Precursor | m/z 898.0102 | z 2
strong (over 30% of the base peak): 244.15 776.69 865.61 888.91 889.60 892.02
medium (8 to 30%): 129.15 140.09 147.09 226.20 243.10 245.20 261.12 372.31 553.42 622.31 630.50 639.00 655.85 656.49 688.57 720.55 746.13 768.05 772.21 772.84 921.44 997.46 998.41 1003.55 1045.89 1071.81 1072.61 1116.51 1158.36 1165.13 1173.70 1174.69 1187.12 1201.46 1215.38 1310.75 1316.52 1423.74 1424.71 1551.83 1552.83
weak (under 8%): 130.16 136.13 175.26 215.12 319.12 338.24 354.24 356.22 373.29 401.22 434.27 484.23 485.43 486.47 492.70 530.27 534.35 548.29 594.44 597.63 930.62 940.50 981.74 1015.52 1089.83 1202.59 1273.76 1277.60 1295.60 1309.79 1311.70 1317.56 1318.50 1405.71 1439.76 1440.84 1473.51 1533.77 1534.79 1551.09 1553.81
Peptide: EIIEHGIELFNKKPK (very high)
PTMs: none
Formula: C83H135N21O23
Calculated mass: 1794.0040 Da
Mass error: +1.0 ppm
Cleavages seen: 10 of 14
Protein's organism: Mus musculus
Neutral mass: 1794.006 Da
Order taken from the database: E1-I2, G6-I7, L9-N11
Annotated peaks:
- y1, 147.09
- y2, 244.15
- y3, 372.31
- y8, 1003.55
- y10, 1173.70
- y11, 1310.75
- y11²⁺, 655.85
- y12, 1439.76
- y12²⁺, 720.55
- y13, 1552.83
- b2, 243.10
- b3, 356.22
- b5, 622.31
- b8, 921.44
- b11, 1295.60
- b12, 1423.74
- b13, 1551.83
- y1-H2O, 129.15
- y2-H2O, 226.20
- y3-H2O, 354.24
- b3-H2O, 338.24
- b11-H2O, 1277.60
- b12-H2O, 1405.71
- b13-H2O, 1533.77
- a2, 215.12
- a5, 594.44
- b13²⁺ or y13²⁺, 776.69
- precursor-H2O²⁺, 888.91
- y3 13C, 373.29
- y10 13C, 1174.69
- y11 13C, 1311.70
- b12 13C, 1424.71
- y12 13C, 1440.84
- y13 13C, 1553.81

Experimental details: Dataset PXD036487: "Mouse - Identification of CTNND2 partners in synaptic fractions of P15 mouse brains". Material from Mus musculus was analysed. Conditions of this sample: strain: Swiss; material: brain synaptic membrane fraction; time: postnatal day 15. The peptides come from proteins digested with trypsin. The instrument was Orbitrap Fusion, and the fragmentation method was HCD. Low-resolution MS/MS; allow 0.5 m/z on fragment masses.